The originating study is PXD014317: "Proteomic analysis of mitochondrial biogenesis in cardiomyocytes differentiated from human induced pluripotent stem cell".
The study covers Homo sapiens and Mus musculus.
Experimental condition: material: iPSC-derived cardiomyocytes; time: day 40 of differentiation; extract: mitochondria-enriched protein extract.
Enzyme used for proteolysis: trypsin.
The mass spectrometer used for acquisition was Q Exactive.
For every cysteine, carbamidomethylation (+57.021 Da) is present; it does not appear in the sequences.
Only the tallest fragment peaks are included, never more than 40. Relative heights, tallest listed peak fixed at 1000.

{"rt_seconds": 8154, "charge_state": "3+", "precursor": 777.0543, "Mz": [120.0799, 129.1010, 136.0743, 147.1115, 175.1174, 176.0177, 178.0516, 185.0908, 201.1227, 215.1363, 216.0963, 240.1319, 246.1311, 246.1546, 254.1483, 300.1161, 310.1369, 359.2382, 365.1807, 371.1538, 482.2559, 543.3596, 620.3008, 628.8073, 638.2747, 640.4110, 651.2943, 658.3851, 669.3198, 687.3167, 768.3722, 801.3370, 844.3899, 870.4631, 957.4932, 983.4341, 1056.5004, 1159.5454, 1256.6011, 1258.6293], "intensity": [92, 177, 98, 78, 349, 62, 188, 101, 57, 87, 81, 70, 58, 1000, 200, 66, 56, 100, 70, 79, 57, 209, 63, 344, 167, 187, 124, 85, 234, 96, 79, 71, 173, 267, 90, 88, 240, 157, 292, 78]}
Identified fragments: 175.1174 -> y1 +R, 359.2382 -> y3 +AL, 543.3596 -> y5 +IA, 658.3851 -> y6 +D, 870.4631 -> y8 +PD, 957.4932 -> y9 +S, 1159.5454 -> y11 +SD, 1256.6011 -> y12 +P, 628.8073 -> y12^2, 620.3008 -> y12-NH3^2, 669.3198 -> b7-H2O, 216.0963 -> GTG internal, 300.1161 -> PSD internal
First choice: EDKGTGVVTSVPSDSPDDIAALR
Probability: 0.45
Other candidates: EDKGTGVVTSVPSDSPDDLAALR - 0.45
Observed mass: 2328.141 Da